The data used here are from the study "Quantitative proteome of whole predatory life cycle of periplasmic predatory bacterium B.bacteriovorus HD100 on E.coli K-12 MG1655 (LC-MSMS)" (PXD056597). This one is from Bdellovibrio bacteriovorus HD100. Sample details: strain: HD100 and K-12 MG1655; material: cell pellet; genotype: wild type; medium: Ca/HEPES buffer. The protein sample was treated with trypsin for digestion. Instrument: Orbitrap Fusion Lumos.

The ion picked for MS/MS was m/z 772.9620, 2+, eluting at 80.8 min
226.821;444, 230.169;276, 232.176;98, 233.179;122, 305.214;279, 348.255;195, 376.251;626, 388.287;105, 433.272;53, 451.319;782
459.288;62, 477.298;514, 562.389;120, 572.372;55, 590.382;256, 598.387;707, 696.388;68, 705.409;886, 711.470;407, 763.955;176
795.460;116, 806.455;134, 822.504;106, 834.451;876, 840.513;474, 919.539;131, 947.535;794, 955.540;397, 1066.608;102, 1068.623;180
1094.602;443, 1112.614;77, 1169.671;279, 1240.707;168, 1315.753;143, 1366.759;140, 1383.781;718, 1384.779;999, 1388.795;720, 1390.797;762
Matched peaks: 305.214 [tag ion]; 348.255 [a1+]; 376.251 [b1+]; 451.319 [y1+]; 459.288 [b2-H2O+]; 477.298 [b2+]; 562.389 [a3+]; 572.372 [b3-H2O+]; 590.382 [b3+]; 598.387 [y2+]; 705.409 [b4+]; 711.470 [y3+]; 763.955 [p-H2O++]; 806.455 [a5+]; 822.504 [y4-H2O+]; 834.451 [b5+]; 840.513 [y4+]; 919.539 [a6+]; 947.535 [b6+]; 955.540 [y5+]; 1066.608 [a7+]; 1068.623 [y6+]; 1094.602 [b7+]; 1169.671 [y7+]
Putative peptide: (tmtpro)-ATIDELFK(tmtpro)
ID confidence: 99%
Intensity explained: 64%; Protein's organism: Bdellovibrio bacteriovorus; Stretches of unproven order: none